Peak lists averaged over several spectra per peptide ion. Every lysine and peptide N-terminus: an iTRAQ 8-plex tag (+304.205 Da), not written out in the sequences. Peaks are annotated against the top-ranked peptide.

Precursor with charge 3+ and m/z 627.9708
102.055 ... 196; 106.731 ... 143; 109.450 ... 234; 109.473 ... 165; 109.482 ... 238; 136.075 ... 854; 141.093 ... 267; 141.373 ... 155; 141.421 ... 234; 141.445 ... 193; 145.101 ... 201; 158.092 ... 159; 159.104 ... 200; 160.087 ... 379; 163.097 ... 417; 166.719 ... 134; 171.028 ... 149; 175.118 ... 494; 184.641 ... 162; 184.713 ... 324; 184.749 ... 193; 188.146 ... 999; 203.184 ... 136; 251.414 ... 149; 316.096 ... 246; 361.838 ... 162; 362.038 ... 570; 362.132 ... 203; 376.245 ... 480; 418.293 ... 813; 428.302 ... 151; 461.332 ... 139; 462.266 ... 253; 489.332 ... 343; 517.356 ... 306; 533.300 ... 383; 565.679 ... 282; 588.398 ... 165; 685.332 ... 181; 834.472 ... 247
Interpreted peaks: 175.118 = y1; 462.266 = y4; 533.300 = y5; 418.293 = b1; 517.356 = b2; 588.398 = b3; 158.092 = y1-NH3; 102.055 = E immonium
Best candidate: IVAEDDGDDDASISR
How sure: 0.90
Molecular formula: C69[13C]7H124N21[15N]O33
Theoretical neutral mass: 1880.8906 Da
Explained intensity: 24%
Order not fixed by the main ion series: E4-D10, S12-S14

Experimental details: The sample analysed here came from Arabidopsis thaliana. Fragmentation | HCD.